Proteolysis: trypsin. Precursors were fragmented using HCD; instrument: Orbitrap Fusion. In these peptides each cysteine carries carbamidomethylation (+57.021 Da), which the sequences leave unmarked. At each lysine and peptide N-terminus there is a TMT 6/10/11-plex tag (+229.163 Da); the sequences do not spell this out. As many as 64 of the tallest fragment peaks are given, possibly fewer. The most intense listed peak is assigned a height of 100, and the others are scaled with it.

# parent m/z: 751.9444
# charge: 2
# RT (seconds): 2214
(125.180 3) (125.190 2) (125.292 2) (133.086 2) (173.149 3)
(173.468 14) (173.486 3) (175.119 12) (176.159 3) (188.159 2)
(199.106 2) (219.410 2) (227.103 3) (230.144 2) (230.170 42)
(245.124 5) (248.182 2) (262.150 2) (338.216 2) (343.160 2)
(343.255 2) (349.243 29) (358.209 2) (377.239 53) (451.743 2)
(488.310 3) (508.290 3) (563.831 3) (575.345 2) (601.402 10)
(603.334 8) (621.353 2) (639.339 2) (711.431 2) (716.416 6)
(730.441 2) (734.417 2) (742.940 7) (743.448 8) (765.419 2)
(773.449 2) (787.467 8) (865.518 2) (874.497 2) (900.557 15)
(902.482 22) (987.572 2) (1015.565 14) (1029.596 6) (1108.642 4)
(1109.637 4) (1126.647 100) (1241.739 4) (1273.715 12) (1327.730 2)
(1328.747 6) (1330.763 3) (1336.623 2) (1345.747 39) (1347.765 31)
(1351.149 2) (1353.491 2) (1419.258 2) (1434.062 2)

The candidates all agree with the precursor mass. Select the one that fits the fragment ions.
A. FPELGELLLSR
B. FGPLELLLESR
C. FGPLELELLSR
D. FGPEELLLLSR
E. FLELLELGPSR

A. For the b and y ions, the match counts are 18 for A, 9 for B, 11 for C, 11 for D and 7 for E.

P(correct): 99%
Interpreted peaks: 1126.65 = y10, 377.24 = b1, 230.17 = tag ion, 349.24 = a1, 902.48 = b6, 900.56 = y8, 1015.57 = b7, 175.12 = y1, 601.40 = y5, 787.47 = y7, 603.33 = b3, 743.45 = precursor-H2O^2+ M+1, 742.94 = precursor-H2O^2+, 716.42 = b4, 1029.60 = y9, 1328.75 = b10, 245.12 = y2-NH3, 1109.64 = y10-NH3, 1108.64 = y10-H2O, 1241.74 = b9, 488.31 = y4, 227.10 = int(PE), 563.83 = y10^2+, 773.45 = b5, 730.44 = y6, 987.57 = a7, 262.15 = y2, 639.34 = int(PELGEL), 358.21 = y3-NH3, 199.11 = int(PE-CO), 575.35 = a3